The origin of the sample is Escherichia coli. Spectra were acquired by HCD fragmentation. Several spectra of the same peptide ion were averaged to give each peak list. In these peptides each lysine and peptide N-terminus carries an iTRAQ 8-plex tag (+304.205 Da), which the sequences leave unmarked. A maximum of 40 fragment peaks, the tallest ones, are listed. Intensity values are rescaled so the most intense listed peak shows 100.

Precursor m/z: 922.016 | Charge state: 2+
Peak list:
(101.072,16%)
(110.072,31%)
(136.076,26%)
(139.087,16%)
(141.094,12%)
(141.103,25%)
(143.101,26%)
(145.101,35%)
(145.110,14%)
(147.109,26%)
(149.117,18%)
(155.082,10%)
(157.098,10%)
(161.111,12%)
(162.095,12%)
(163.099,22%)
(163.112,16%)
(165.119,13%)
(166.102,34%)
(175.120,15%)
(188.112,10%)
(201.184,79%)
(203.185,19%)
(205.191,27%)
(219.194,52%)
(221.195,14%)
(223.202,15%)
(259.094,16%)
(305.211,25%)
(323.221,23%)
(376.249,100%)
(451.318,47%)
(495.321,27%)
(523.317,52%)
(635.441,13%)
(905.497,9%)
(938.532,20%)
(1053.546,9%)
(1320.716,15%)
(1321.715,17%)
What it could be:
1) AFPGLN(deam)GMDLAK	99%
Modified residues: deamidation on N6
Elemental formula: C69[13C]14H135N19[15N]2O23S
Intensity explained: 34%
Order not shown by the fragments: P3-L5, G7-D9, L10-A11
Peak labels:
305.21 → whole tag
376.25 → b1
451.32 → y1
495.32 → a2
523.32 → b2
635.44 → y3
905.50 → b6
938.53 → y6
1053.55 → y7
1320.72 → y10
1321.72 → y10 isotope